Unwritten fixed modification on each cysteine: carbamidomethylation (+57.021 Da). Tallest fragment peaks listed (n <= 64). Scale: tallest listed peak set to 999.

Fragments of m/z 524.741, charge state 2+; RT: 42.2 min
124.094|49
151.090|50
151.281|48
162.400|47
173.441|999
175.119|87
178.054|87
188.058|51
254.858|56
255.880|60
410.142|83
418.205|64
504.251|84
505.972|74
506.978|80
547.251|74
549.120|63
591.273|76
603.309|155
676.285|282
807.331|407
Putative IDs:
#1 GAIMEENER (prob. 0.99)
Theoretical neutral mass: 1047.4655 Da; Explained intensity: 31%; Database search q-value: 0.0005; Protein: Zinc finger and BTB domain-containing protein 1 (Zbtb1, Q91VL9); Organism: Mus musculus; Residues whose order the peaks leave open: G1-I3, N7-E8
Peaks accounted for: 175.119 = y1; 418.205 = y3; 547.251 = y4; 676.285 = y5; 807.331 = y6

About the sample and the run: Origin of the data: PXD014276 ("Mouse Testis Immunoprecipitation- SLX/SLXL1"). This sample is of Mus musculus origin. Protease: trypsin. Acquired with HCD fragmentation.